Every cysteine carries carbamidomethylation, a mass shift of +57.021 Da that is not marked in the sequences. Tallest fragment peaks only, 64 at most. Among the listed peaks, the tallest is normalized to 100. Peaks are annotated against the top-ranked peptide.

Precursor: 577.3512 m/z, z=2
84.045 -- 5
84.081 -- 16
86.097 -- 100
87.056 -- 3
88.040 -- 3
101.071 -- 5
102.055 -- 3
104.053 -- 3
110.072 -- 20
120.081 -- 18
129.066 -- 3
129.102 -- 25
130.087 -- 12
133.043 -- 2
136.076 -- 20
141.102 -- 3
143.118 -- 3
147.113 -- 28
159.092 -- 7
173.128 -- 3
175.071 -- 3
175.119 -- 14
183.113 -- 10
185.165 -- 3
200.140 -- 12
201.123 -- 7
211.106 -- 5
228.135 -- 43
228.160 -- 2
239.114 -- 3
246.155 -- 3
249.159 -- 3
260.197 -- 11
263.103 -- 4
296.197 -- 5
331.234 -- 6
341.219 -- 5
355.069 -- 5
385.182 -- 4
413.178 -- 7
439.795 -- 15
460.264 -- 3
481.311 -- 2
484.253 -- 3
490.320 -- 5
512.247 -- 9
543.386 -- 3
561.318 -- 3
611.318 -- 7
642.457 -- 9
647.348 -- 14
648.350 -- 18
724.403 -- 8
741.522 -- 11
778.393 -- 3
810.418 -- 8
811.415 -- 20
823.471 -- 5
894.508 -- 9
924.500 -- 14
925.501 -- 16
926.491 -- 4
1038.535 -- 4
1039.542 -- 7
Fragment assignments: 84.081 [immonium K-NH3] | 86.097 [immonium L/I] | 110.072 [immonium H] | 129.102 [y1-H2O] | 130.087 [y1-NH3] | 147.113 [y1] | 175.071 [b2] | 239.114 [int. TH] | 260.197 [y2] | 331.234 [y3] | 385.182 [a4] | 413.178 [b4] | 439.795 [y8++] | 481.311 [y9-H2O++] | 484.253 [a5] | 490.320 [y9++] | 512.247 [b5] | 543.386 [y5] | 611.318 [b6] | 642.457 [y6] | 724.403 [b7] | 741.522 [y7] | 823.471 [b8] | 894.508 [b9]
Peptide: SSTHVVLVALK (prob. 99%)
Mods: none; Chemical formula: C52H92N14O15; Calculated mass: 1152.6867 Da; Error: +1.0 ppm; Matched intensity: 51%; Bond coverage: 9 of 10; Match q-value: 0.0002

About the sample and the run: Proteolysis: trypsin. Tandem mass spectra were obtained on Q Exactive HF-X by means of HCD fragmentation.